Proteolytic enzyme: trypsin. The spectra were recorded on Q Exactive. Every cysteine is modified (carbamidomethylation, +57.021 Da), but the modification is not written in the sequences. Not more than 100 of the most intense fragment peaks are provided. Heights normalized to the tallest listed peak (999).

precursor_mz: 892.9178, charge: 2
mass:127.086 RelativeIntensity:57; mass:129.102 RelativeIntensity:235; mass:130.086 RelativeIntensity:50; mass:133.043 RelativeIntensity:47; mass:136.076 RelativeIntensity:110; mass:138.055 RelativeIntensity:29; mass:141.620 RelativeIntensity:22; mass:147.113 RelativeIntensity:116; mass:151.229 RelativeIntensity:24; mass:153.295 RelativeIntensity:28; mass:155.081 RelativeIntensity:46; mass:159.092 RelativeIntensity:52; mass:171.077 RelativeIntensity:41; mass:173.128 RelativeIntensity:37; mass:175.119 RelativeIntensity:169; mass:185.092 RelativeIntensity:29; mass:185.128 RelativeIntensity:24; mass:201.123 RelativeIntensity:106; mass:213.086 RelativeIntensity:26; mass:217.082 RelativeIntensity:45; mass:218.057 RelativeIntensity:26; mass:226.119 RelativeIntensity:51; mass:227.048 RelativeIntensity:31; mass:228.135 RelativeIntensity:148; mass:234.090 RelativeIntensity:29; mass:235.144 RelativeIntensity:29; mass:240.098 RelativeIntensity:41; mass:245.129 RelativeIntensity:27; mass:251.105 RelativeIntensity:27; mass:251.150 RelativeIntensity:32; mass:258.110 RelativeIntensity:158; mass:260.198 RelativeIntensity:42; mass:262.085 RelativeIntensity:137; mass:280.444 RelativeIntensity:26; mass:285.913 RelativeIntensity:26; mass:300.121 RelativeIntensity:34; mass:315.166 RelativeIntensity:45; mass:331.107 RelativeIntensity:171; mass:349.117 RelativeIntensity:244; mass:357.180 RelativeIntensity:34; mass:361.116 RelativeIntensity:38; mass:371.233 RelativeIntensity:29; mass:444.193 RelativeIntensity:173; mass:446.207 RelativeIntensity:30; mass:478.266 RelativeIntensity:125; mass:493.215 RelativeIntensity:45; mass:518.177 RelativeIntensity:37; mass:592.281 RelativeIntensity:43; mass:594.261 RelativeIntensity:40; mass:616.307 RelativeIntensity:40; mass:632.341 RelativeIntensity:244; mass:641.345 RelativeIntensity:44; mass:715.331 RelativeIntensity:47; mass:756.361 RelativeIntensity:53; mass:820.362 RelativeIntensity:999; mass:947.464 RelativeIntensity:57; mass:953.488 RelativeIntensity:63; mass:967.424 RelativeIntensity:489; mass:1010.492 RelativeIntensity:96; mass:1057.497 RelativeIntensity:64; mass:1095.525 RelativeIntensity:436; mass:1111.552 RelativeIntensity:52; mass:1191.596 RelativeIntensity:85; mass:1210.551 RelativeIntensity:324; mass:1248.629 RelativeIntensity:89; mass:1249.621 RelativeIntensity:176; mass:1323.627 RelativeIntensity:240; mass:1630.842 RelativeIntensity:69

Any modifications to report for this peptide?
No, there is none to report.

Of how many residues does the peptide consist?
15 amino acid residues.

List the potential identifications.
TCSLLDKFPETTGCR (prob. 0.99)

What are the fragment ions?
175.119: y1+ +R
493.215: y4+ +TGC
594.261: y5+ +T
820.362: y7+ +PE
967.424: y8+ +F
1095.525: y9+ +K
1210.551: y10+ +D
1323.627: y11+ +L
262.085: b2+ +TC
349.117: b3+ +S
331.107: b3-H2O+
444.193: b4-H2O+
947.464: b8-H2O+
234.090: a2+
173.128: int SL-CO
201.123: int SL
218.057: int GC
245.129: int FP
133.043: imm C(cam)